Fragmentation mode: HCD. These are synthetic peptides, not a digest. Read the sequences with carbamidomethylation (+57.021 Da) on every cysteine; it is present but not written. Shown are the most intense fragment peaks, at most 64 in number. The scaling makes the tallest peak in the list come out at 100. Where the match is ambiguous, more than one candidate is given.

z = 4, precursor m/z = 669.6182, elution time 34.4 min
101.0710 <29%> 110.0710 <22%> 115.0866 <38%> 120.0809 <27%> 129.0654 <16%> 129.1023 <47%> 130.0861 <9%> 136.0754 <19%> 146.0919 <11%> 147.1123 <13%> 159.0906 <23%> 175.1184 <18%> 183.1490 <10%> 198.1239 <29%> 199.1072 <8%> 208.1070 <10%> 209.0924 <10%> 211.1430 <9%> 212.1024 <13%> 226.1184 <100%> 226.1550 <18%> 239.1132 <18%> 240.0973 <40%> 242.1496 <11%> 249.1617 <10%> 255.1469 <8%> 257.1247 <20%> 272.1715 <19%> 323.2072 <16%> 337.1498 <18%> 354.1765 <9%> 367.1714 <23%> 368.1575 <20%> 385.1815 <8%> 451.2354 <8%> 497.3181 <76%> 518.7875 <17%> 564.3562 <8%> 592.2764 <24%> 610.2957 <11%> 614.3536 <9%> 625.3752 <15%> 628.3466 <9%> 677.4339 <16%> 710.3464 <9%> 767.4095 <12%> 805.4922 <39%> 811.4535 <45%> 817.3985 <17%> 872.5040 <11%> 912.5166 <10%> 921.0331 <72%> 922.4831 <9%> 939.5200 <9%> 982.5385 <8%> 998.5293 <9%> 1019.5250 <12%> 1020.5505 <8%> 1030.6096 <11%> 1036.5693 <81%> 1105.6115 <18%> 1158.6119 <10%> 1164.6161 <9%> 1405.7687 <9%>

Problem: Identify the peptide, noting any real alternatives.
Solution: QQQPQPQPPKLQLQPQWQPKPR, confident

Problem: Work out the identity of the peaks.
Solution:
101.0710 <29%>[a1] 110.0710 <22%>[?] 115.0866 <38%>[?] 120.0809 <27%>[?] 129.0654 <16%>[?] 129.1023 <47%>[?] 130.0861 <9%>[?] 136.0754 <19%>[?] 146.0919 <11%>[?] 147.1123 <13%>[?] 159.0906 <23%>[imm. W] 175.1184 <18%>[y1] 183.1490 <10%>[?] 198.1239 <29%>[int(QP-28)] 199.1072 <8%>[?] 208.1070 <10%>[?] 209.0924 <10%>[?] 211.1430 <9%>[?] 212.1024 <13%>[?] 226.1184 <100%>[int(QP)] 226.1550 <18%>[int(PK)] 239.1132 <18%>[b2-18] 240.0973 <40%>[b2-17] 242.1496 <11%>[int(LQ)] 249.1617 <10%>[y4^2] 255.1469 <8%>[y2-17] 257.1247 <20%>[b2] 272.1715 <19%>[y2] 323.2072 <16%>[int(PPK)] 337.1498 <18%>[?] 354.1765 <9%>[int(QQP)] 367.1714 <23%>[b3-18] 368.1575 <20%>[b3-17] 385.1815 <8%>[b3] 451.2354 <8%>[?] 497.3181 <76%>[y4] 518.7875 <17%>[y8^2] 564.3562 <8%>[?] 592.2764 <24%>[b5-18] 610.2957 <11%>[b5] 614.3536 <9%>[y15^3] 625.3752 <15%>[y5] 628.3466 <9%>[?] 677.4339 <16%>[int(PPKLQL)] 710.3464 <9%>[?] 767.4095 <12%>[?] 805.4922 <39%>[?] 811.4535 <45%>[y6] 817.3985 <17%>[b7-18] 872.5040 <11%>[y14^2] 912.5166 <10%>[y15-17^2] 921.0331 <72%>[y15^2] 922.4831 <9%>[y7-17] 939.5200 <9%>[y7] 982.5385 <8%>[?] 998.5293 <9%>[?] 1019.5250 <12%>[y8-17] 1020.5505 <8%>[?] 1030.6096 <11%>[?] 1036.5693 <81%>[y8] 1105.6115 <18%>[?] 1158.6119 <10%>[?] 1164.6161 <9%>[y9] 1405.7687 <9%>[y11]

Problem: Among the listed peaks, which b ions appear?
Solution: b2, b3 and b5.